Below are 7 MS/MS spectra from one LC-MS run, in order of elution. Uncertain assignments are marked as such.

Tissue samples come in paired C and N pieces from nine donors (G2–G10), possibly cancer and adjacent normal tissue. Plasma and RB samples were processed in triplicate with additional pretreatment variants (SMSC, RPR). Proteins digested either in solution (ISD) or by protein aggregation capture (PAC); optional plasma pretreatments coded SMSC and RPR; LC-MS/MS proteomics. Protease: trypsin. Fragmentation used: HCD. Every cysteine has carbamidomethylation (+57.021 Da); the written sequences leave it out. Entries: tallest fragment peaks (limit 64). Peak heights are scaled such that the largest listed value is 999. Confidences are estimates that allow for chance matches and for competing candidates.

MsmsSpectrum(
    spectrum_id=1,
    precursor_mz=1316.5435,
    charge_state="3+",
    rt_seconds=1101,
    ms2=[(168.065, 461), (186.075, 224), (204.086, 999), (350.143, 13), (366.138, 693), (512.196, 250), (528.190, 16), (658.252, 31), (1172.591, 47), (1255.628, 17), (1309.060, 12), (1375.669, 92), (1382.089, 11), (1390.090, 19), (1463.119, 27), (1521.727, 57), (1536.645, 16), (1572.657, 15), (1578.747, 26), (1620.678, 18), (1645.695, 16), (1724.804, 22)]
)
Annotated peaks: no ion series assigned
Assignment: none found
Measured neutral mass: 3946.609 Da

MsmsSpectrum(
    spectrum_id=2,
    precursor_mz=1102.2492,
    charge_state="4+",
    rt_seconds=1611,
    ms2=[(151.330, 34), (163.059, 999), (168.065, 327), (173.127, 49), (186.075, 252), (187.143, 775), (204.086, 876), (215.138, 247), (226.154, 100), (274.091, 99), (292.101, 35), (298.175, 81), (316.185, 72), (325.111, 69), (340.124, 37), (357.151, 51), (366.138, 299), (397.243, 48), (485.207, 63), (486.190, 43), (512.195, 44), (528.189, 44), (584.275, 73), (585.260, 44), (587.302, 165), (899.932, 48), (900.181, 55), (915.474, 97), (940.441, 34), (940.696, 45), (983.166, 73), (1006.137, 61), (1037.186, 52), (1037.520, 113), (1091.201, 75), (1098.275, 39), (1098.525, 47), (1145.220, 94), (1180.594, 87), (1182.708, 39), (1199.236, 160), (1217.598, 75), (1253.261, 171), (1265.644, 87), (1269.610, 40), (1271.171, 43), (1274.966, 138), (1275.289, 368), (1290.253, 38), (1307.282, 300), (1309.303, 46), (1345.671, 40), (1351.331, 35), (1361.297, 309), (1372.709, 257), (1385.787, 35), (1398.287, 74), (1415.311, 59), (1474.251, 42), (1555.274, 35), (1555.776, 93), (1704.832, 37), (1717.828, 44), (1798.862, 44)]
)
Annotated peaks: no ion series assigned
Assignment: no confident match
Measured neutral mass: 4404.968 Da

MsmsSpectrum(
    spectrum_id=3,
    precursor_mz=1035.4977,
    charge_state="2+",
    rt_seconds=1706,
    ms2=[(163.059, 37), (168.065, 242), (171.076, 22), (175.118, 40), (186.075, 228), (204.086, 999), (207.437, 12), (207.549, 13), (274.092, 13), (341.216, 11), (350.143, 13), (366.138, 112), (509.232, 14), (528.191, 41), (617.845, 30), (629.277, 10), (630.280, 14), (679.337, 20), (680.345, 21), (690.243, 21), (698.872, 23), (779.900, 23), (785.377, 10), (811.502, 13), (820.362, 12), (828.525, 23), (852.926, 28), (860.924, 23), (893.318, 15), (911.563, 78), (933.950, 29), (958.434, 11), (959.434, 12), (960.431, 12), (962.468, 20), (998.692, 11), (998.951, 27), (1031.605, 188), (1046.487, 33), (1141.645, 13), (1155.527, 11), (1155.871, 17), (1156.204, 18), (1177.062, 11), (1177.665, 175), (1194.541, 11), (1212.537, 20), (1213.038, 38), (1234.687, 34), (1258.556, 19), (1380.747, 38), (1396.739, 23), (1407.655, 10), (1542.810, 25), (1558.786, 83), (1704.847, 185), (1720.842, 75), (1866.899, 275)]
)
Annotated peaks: oxonium HexNAc-2H2O 168.07 | y1 175.12 | oxonium HexNAc-H2O 186.08 | oxonium HexNAc 204.09 | b3 341.22 | oxonium HexHexNAc 366.14 | oxonium Hex2HexNAc 528.19 | Y2^2 617.85 | Y3^2 698.87 | Y4^2 779.90 | Y0 828.53 | Y5^2 860.92 | Y1 1031.61 | Y1+Fuc 1177.67 | Y2 1234.69 | Y2+Fuc 1380.75 | Y3 1396.74 | Y4 1558.79 | Y5 1720.84
Assignment: LLN[+1241.4545]LTVR
Est. probability: 0.90
Mods: an N-glycan of composition HexNAc3Hex3Fuc1 on N3 | Precursor mass error: +1.7 ppm | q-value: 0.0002 | Measured neutral mass: 2068.981 Da

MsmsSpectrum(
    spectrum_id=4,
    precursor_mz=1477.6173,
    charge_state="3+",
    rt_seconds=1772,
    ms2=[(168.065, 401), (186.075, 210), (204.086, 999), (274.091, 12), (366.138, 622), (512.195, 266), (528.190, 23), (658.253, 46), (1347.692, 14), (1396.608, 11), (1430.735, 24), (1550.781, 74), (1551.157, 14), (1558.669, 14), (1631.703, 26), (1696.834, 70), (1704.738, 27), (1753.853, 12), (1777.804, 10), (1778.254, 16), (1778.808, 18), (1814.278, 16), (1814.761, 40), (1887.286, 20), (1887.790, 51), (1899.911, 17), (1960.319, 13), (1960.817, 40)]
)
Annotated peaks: no ion series assigned
Assignment: none found
Measured neutral mass: 4429.830 Da

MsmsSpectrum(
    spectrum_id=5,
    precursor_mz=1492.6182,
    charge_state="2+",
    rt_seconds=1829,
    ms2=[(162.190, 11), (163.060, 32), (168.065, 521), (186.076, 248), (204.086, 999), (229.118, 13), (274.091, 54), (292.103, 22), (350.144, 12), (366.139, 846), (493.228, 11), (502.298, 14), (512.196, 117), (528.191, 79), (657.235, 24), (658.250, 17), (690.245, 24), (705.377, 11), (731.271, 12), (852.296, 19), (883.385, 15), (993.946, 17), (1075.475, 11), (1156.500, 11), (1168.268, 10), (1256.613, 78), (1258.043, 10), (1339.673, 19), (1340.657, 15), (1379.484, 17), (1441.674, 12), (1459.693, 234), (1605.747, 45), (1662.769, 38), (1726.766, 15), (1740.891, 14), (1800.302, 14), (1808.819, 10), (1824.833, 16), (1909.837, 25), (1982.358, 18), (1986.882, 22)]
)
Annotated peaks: oxonium HexNAc-2H2O 168.07 | oxonium HexNAc-H2O 186.08 | oxonium HexNAc 204.09 | b2 229.12 | oxonium HexHexNAc 366.14 | b4 493.23 | y5 502.30 | oxonium HexHexNAcFuc 512.20 | oxonium Hex2HexNAc 528.19 | b8 883.39 | Y4^2 993.95 | Y0 1256.61 | Y1 1459.69 | Y1+Fuc 1605.75 | Y2 1662.77 | Y2+Fuc 1808.82 | Y3 1824.83 | Y4 1986.88
Assignment: DIYTFDGALNK carrying about 1728 Da of N-glycan of unsettled composition
Est. probability: 0.90
Measured neutral mass: 2983.222 Da

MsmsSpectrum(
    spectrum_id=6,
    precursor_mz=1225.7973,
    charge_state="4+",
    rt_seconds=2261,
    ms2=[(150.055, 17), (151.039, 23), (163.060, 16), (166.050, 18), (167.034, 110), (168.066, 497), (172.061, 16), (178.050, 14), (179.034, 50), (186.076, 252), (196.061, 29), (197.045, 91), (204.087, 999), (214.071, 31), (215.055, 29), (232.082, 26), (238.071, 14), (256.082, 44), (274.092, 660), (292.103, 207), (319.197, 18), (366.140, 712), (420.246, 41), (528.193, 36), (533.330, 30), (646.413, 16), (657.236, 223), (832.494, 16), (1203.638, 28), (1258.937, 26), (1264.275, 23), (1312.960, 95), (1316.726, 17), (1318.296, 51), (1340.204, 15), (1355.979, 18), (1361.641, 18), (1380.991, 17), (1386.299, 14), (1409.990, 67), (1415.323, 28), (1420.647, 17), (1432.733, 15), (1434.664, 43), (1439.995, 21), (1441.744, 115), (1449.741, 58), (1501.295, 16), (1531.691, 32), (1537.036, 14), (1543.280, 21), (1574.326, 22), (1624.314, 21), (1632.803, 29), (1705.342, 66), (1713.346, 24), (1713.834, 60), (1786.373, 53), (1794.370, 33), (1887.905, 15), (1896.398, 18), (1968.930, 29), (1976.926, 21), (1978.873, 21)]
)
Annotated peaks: oxonium HexNAc-2H2O 168.07 | oxonium HexNAc-H2O 186.08 | oxonium HexNAc 204.09 | oxonium NeuAc-H2O 274.09 | oxonium NeuAc 292.10 | y3 319.20 | oxonium HexHexNAc 366.14 | y4 420.25 | oxonium Hex2HexNAc 528.19 | y5 533.33 | y6 646.41 | oxonium HexHexNAcNeuAc 657.24 | y7 832.49 | y10 1203.64 | y11 1316.73 | Y1^2 1449.74 | Y4^2 1713.35 | Y4^2 M+1 1713.83 | Y5^2 1794.37
Assignment: M[+15.9949]VSHHNLTTGATLINEQWLLTTAK carrying about 2205 Da of N-glycan of unsettled composition
Est. probability: 0.90
Measured neutral mass: 4899.160 Da

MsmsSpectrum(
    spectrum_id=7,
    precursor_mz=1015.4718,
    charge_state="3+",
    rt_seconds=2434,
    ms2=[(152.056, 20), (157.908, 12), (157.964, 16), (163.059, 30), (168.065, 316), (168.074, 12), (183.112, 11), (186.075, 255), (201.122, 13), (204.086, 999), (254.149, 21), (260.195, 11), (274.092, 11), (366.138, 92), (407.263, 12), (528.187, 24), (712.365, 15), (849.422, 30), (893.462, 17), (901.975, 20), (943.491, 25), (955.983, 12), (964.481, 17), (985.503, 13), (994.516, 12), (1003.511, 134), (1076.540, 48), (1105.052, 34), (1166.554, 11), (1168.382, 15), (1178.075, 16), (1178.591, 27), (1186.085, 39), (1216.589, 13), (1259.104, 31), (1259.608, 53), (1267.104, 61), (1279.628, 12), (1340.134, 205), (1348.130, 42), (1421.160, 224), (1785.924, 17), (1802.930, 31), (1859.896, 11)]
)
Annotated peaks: oxonium HexNAc-2H2O 168.07 | b2-18 183.11 | oxonium HexNAc-H2O 186.08 | b2 201.12 | oxonium HexNAc 204.09 | b3-18 254.15 | y2 260.20 | oxonium HexHexNAc 366.14 | y3 407.26 | oxonium Hex2HexNAc 528.19 | y6 712.37 | y7 849.42 | Y0^2 901.98 | Y1^2 1003.51 | y9 1076.54 | Y2^2 1105.05 | Y2+Fuc^2 1178.08 | Y3^2 1186.09 | Y4^2 1267.10 | Y5^2 1348.13 | Y0 1802.93
Assignment: LSALDNLLN[+1241.4545]HSSMFLK
Est. probability: 0.90
Mods: an N-glycan of composition HexNAc3Hex3Fuc1 on N9 | Precursor mass error: -0.2 ppm | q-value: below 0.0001 | Measured neutral mass: 3043.394 Da